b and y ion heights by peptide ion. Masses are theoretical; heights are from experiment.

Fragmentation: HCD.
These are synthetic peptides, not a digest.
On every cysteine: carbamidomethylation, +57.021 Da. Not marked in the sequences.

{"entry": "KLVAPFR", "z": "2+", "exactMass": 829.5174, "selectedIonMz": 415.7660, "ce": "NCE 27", "mz_array": [702.4297, 656.4130, 589.3456, 490.2773, 419.2401, 412.2918, 351.7185, 341.2547, 322.1874, 242.1863, 175.1190], "intensity_array": [656, 7, 1000, 321, 144, 26, 2, 42, 2, 68, 46], "assignment": ["y6+", "b6+", "y5+", "y4+", "y3+", "b4+", "y6++", "b3+", "y2+", "b2+", "y1+"]}

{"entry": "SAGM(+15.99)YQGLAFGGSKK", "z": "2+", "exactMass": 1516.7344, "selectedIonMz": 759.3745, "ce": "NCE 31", "mz_array": [1155.6157, 1042.4662, 992.5524, 864.4938, 807.4723, 715.8585, 694.3882, 680.3399, 651.8292, 623.3511, 526.1966, 476.2827, 419.2613, 363.1333, 362.2398, 275.2078, 216.0979, 159.0764, 147.1128], "intensity_array": [456, 108, 263, 1000, 96, 58, 497, 403, 75, 315, 67, 334, 79, 288, 68, 72, 464, 136, 285], "assignment": ["y11+", "b10+", "y10+", "y9+", "y8+", "y14++", "y7+", "y13++", "y12++", "y6+", "b5+", "y5+", "y4+", "b4+", "y3+", "y2+", "b3+", "b2+", "y1+"]}

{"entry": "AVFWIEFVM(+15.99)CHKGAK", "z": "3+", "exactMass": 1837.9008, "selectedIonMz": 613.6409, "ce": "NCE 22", "mz_array": [1093.5281, 884.4391, 847.3913, 834.9049, 761.3707, 746.3872, 700.3559, 668.3311, 617.3446, 611.7890, 547.2677, 504.2605, 424.1993, 318.1812, 275.1714, 171.1128, 147.1128], "intensity_array": [9, 17, 17, 1000, 511, 9, 18, 490, 34, 227, 37, 49, 10, 94, 12, 244, 26], "assignment": ["y9+", "y14++", "y7+", "y13++", "y12++", "b6+", "y6+", "y11++", "b5+", "y10++", "y9++", "b4+", "y7++", "b3+", "y3+", "b2+", "y1+"]}

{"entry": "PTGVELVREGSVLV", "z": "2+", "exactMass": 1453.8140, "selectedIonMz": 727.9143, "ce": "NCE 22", "mz_array": [1357.7686, 1337.7423, 1256.7208, 1224.6583, 1199.6995, 1125.5898, 1100.6310, 1038.5579, 981.5364, 971.5884, 858.5043, 852.4938, 759.4359, 696.3926, 679.3879, 669.3748, 612.8328, 603.3348, 597.3243, 563.2986, 519.7825, 484.2402, 474.2922, 417.2708, 355.1976, 330.2387, 256.1292, 231.1703, 199.1077, 118.0863], "intensity_array": [22, 13, 75, 127, 9, 42, 121, 26, 25, 74, 78, 46, 135, 85, 19, 1000, 686, 26, 89, 151, 10, 82, 12, 14, 131, 20, 30, 196, 95, 9], "assignment": ["y13+", "b13+", "y12+", "b12+", "y11+", "b11+", "y10+", "b10+", "b9+", "y9+", "y8+", "b8+", "y7+", "b7+", "y13++", "b13++", "b12++", "y6+", "b6+", "b11++", "b10++", "b5+", "y5+", "y4+", "b4+", "y3+", "b3+", "y2+", "b2+", "y1+"]}

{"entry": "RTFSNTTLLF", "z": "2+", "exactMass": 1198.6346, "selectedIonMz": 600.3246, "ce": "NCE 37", "mz_array": [1034.5629, 921.4789, 808.3948, 707.3471, 606.2994, 492.2565, 405.2245, 354.1772, 303.6534, 279.1703, 258.1561, 166.0863], "intensity_array": [143, 1000, 865, 200, 258, 121, 85, 47, 10, 289, 15, 414], "assignment": ["b9+", "b8+", "b7+", "b6+", "b5+", "b4+", "b3+", "b6++", "b5++", "y2+", "b2+", "y1+"]}